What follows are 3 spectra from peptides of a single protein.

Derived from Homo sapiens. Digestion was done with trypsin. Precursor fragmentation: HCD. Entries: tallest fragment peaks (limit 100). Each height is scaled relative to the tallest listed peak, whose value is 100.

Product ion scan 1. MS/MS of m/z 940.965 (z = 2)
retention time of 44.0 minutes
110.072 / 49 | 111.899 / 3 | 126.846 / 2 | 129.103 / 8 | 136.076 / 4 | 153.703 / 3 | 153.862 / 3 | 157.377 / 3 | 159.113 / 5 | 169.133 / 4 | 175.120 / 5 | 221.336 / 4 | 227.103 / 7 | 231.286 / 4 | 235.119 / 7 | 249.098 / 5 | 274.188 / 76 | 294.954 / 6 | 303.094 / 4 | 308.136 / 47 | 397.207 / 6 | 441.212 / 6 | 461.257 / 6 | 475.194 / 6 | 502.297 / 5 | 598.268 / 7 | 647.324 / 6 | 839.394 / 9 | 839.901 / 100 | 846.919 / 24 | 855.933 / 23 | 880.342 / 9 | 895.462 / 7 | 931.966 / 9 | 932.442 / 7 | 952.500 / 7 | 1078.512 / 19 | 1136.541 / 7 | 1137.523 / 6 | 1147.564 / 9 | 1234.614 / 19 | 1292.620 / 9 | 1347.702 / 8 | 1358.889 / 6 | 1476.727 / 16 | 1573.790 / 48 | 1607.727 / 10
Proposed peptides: {"(ac)-QHPELGVGMTTEGIDVR": "firm, 99%"}
Explained peaks: immonium H = 110.072, y1 = 175.120, int PE = 227.103, int HP = 235.119, y2 = 274.188, b2 = 308.136, int PELG = 397.207, y4 = 502.297, b5 = 647.324, y16-H2O++ = 846.919, y16++ = 855.933, precursor-H2O++ = 931.966, precursor-NH3++ = 932.442, y10 = 1078.512, y12 = 1234.614, y13 = 1347.702, y14 = 1476.727, y15 = 1573.790, b15 = 1607.727

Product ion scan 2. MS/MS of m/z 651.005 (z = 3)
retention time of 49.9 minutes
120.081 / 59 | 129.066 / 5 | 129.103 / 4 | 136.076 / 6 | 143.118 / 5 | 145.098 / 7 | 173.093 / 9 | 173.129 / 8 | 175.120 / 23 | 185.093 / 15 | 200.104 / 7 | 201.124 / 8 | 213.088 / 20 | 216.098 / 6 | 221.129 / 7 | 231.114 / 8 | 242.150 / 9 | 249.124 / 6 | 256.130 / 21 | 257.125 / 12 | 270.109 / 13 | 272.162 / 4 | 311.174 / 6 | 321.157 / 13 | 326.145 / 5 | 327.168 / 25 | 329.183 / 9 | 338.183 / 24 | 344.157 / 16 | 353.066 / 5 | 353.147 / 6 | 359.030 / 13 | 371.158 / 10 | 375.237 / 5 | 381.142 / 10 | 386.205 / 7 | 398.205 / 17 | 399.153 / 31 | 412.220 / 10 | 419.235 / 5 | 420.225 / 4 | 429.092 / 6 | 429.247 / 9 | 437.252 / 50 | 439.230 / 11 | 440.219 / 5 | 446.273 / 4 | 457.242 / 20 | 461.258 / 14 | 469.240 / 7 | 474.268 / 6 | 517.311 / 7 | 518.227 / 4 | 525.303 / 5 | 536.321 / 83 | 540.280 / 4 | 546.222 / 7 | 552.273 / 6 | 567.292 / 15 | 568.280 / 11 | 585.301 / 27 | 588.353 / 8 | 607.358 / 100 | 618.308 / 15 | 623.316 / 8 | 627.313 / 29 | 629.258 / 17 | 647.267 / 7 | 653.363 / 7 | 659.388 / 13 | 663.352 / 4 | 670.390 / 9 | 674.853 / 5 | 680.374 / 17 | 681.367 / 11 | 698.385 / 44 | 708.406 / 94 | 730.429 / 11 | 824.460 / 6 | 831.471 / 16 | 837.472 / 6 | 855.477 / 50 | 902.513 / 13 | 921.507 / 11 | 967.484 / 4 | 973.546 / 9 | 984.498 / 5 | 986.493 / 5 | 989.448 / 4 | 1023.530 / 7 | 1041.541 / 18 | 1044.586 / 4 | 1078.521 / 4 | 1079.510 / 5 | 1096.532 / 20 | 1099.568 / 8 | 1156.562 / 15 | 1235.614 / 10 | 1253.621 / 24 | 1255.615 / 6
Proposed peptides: {"AGLSGAQIPDGEFTAVVYR": "firm, 99%"}
Explained peaks: immonium F = 120.081, b2 = 129.066, immonium Y = 136.076, int TA-CO = 145.098, int TA = 173.093, int LS-CO = 173.129, y1 = 175.120, int PD-CO = 185.093, int AQ = 200.104, int LS = 201.124, int PD = 213.088, int SGA = 216.098, int FT-CO = 221.129, int FT-H2O = 231.114, b3 = 242.150, int FT = 249.124, int GAQ = 257.125, int PDG = 270.109, int TAV = 272.162, b4-H2O = 311.174, y2-NH3 = 321.157, b4 = 329.183, y2 = 338.183, int SGAQ = 344.157, b5 = 386.205, int PDGE = 399.153, y7-H2O++ = 419.235, y3-NH3 = 420.225, a6 = 429.247, y3 = 437.252, b6-H2O = 439.230, b6 = 457.242, y4 = 536.321, int PDGEF = 546.222, b7-H2O = 567.292, b7-NH3 = 568.280, b7 = 585.301, y5 = 607.358, y11-H2O++ = 618.308, y11++ = 627.313, int PDGEFT = 647.267, a8 = 670.390, y12-H2O++ = 674.853, b8-H2O = 680.374, b8 = 698.385, y6 = 708.406, y7-H2O = 837.472, y7 = 855.477, b11 = 967.484, y9-H2O = 1023.530, y9 = 1041.541, b12-H2O = 1078.521, b12-NH3 = 1079.510, b12 = 1096.532, y10 = 1156.562, y11-H2O = 1235.614, y11 = 1253.621

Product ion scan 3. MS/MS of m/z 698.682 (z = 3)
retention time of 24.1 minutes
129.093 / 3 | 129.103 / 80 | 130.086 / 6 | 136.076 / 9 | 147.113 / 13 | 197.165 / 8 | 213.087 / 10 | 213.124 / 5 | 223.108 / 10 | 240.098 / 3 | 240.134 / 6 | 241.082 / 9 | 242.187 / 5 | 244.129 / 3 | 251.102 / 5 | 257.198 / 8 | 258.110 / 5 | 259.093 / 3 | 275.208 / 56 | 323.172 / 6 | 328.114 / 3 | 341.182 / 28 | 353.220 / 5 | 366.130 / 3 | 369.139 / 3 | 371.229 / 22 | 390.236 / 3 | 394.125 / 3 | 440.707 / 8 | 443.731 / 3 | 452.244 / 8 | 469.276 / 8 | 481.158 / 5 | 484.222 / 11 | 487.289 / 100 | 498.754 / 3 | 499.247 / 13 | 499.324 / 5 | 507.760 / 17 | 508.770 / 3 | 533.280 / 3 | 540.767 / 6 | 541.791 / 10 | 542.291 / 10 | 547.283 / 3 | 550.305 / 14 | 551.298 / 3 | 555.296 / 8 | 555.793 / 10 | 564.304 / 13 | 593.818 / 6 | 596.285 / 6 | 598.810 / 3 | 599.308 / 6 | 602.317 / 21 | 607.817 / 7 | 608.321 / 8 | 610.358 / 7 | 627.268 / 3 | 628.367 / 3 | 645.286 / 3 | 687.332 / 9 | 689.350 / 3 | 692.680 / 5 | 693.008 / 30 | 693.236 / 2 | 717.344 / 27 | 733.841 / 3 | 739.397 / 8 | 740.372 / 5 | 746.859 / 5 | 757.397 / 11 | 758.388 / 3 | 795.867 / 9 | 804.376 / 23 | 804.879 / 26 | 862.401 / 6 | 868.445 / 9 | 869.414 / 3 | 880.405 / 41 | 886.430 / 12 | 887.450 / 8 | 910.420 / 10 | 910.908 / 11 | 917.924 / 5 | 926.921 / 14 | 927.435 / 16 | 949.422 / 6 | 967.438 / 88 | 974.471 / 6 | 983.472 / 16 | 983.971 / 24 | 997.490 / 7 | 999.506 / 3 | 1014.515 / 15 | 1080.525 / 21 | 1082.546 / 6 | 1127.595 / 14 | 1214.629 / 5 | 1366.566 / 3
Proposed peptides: {"KIEKEEEQLSYDDPDKK": "firm, 99%"}
Explained peaks: y1-H2O = 129.103, y1-NH3 = 130.086, immonium Y = 136.076, y1 = 147.113, int DP = 213.087, int SY-CO = 223.108, int EQ-H2O = 240.098, int EE-H2O = 241.082, b2 = 242.187, int DK = 244.129, int SY = 251.102, y2-H2O = 257.198, int EQ = 258.110, int EE = 259.093, y2 = 275.208, int DDP = 328.114, int PDK = 341.182, b3-H2O = 353.220, int SYD = 366.130, b3 = 371.229, y3 = 390.236, int YDD = 394.125, y7++ = 440.707, b7++ = 443.731, y4-H2O = 469.276, int SYDD = 481.158, y8++ = 484.222, y4 = 487.289, b8-H2O++ = 498.754, b8-NH3++ = 499.247, b4 = 499.324, b8++ = 507.760, y9++ = 540.767, b9-H2O++ = 555.296, b9-NH3++ = 555.793, b9++ = 564.304, y10-NH3++ = 596.285, b10-H2O++ = 598.810, b10-NH3++ = 599.308, y5 = 602.317, b10++ = 607.817, b10++ M+1 = 608.321, b5-H2O = 610.358, b5 = 628.367, b11++ = 689.350, precursor-H2O+++ = 692.680, precursor-NH3+++ = 693.008, y6 = 717.344, y12++ = 733.841, b6-H2O = 739.397, b12++ = 746.859, b13-NH3++ = 795.867, b13++ = 804.376, b13++ M+1 = 804.879, y14++ = 862.401, b7-H2O = 868.445, y7 = 880.405, b15++ = 910.420, y15-H2O++ = 917.924, y15++ = 926.921, y8-H2O = 949.422, y8 = 967.438, b16++ = 974.471, y16++ = 983.472, y16++ M+1 = 983.971, b8-NH3 = 997.490, b8 = 1014.515, y9 = 1080.525, b9 = 1127.595, b10 = 1214.629

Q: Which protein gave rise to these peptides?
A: Intraflagellar transport protein 70B (IFT70B, Q8N4P2).

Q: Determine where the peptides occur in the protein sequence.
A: AGLSGAQIPDGEFTAVVYR (2-20), QHPELGVGMTTEGIDVR (221-237), KIEKEEEQLSYDDPDKK (523-539).

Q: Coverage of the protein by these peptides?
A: Out of 665 residues, 53; that is 8%.